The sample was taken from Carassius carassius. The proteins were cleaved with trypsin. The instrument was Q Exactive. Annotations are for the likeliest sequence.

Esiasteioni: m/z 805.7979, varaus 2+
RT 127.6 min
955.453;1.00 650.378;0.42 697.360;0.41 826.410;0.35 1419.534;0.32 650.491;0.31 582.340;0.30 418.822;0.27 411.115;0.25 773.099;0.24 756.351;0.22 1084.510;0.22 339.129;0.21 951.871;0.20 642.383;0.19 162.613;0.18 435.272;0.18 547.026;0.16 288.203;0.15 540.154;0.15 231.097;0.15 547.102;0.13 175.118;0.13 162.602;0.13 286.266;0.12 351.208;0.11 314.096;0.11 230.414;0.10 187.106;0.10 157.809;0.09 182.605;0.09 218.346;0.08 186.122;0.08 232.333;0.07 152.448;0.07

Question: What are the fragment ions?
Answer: [(175.118, "y1 +R"), (288.203, "y2 +L"), (435.272, "y3 +F"), (582.340, "y4 +F"), (697.360, "y5 +D"), (826.410, "y6 +E"), (955.453, "y7 +E"), (314.096, "b3-H3PO4")]

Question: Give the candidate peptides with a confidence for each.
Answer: EDS(ph)DEEEDFFLR (very high)

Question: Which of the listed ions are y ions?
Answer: y1, y2, y3, y4, y5, y6 and y7.

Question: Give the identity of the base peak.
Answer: That peak, m/z 955.453, is y7: the last 7 residues (EEDFFLR), charge 1+.

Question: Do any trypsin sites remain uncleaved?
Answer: No site was missed.

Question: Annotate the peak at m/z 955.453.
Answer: m/z 955.453, ion y7, the last 7 residues (EEDFFLR), charge 1+.